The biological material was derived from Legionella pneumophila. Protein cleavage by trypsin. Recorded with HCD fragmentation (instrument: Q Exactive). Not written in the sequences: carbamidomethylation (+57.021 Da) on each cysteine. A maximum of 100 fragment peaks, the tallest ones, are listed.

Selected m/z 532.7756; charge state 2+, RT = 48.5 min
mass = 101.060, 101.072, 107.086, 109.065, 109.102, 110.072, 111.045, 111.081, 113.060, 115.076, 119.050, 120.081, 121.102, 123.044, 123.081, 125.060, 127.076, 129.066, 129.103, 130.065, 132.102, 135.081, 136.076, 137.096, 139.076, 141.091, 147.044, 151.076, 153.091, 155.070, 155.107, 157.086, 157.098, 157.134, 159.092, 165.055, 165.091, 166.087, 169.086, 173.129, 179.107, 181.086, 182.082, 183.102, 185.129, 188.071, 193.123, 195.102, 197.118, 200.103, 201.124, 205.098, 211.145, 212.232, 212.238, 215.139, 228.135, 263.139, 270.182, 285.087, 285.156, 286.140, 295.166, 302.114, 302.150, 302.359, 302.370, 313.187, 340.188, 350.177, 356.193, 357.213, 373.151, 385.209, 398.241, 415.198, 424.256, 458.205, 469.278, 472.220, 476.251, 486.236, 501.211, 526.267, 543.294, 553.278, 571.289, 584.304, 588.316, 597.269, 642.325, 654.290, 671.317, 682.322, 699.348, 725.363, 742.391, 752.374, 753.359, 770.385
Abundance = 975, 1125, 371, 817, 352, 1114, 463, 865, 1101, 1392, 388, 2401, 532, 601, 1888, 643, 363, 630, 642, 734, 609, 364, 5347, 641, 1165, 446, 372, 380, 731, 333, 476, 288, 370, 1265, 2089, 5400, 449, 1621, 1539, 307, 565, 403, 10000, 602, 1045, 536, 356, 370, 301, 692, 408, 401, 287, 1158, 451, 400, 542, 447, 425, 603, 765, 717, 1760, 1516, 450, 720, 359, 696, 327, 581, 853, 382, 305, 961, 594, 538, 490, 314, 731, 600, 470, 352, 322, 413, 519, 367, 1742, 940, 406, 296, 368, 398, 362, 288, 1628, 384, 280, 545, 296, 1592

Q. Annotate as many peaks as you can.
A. 182.08 y1 +Y, 295.17 y2 +L, 302.11 b2 +WD, 415.20 b3 +L, 472.22 b4 +G, 571.29 b5 +V, 699.35 b6 +Q, 770.39 b7 +A, 476.25 y4-H2O, 553.28 b5-H2O, 682.32 b6-NH3, 752.37 b7-H2O, 753.36 b7-NH3, 543.29 a5, 742.39 a7, 270.18 int LGV, 285.16 int GVQ, 286.14 int DLG, 313.19 int QAL, 356.19 int GVQA, 385.21 int DLGV, 398.24 int LGVQ, 101.07 imm(Q), 136.08 imm(Y), 159.09 imm(W)

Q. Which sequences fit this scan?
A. WDLGVQALY (99%)